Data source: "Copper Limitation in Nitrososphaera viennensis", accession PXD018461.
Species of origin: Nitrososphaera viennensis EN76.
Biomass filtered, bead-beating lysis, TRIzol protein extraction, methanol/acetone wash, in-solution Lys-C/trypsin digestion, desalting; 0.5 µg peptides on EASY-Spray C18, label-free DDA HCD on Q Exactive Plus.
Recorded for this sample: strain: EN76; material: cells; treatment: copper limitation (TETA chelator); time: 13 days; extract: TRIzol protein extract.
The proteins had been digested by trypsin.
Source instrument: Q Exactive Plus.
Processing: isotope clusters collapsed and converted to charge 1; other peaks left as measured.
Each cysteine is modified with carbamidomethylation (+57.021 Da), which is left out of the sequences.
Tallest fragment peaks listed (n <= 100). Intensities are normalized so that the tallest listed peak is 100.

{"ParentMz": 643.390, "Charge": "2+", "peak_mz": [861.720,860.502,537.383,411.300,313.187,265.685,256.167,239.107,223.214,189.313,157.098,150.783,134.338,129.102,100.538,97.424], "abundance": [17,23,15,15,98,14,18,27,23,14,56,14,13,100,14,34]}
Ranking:
1) [Carbamyl]-IVGIITVTDLAK (tentative)
Observed mass: 1284.765 Da
Peak identities:
mz,ion
129.102,a1
157.098,b1
256.167,b2
313.187,b3
860.502,y8